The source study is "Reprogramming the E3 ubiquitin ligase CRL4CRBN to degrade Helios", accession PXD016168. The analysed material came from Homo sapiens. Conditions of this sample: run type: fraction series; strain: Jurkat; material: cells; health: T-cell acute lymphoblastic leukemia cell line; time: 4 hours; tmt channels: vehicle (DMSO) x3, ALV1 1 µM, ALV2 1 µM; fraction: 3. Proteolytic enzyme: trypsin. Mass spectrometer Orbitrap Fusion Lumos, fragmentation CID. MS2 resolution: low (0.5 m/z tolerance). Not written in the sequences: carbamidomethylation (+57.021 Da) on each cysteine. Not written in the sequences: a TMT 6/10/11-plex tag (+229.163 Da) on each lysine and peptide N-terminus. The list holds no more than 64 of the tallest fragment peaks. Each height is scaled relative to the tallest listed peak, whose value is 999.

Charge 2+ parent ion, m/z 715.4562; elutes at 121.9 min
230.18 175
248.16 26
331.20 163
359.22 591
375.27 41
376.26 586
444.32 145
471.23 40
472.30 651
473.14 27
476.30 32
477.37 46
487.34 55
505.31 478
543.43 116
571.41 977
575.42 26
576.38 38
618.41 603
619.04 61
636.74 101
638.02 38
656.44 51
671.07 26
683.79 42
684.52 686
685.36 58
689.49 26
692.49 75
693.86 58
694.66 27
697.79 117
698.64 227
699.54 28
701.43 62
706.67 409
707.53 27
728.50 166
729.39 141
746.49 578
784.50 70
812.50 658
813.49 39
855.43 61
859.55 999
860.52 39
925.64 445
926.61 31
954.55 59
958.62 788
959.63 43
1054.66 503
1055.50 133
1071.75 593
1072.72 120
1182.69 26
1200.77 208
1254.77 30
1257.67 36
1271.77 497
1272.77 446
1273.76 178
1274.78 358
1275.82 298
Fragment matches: y1 +K at 376.26, y2 +E at 505.31, y3 +L at 618.41, y4 +Q at 746.49, y5 +L at 859.55, y6 +V at 958.62, y7 +I at 1071.75, b1 +E at 359.22, b2 +I at 472.30, b3 +V at 571.41, b4 +L at 684.52, b5 +Q at 812.50, b6 +L at 925.64, b7 +E at 1054.66, y2-H2O at 487.34, y4-H2O at 728.50, a1 at 331.20, a2 at 444.32, a3 at 543.43, a4 at 656.44, a5 at 784.50, p-H2O^2 at 706.67, b2 isotope at 473.14, b4 isotope at 685.36, b5 isotope at 813.49, y5 isotope at 860.52, b6 isotope at 926.61, y6 isotope at 959.63, b7 isotope at 1055.50, y7 isotope at 1072.72
Shortlist:
* EIVLQLEK | almost certain
Elemental formula: C60[13C]8H118N12[15N]2O18
Error: +1.5 ppm
Matched intensity: 75%
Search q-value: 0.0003
Protein match: Centromere protein H (CENPH, Q9H3R5)
Position in protein: 235-242
Species: Homo sapiens
Precursor neutral mass: 1428.898 Da
Order not shown by the fragments: none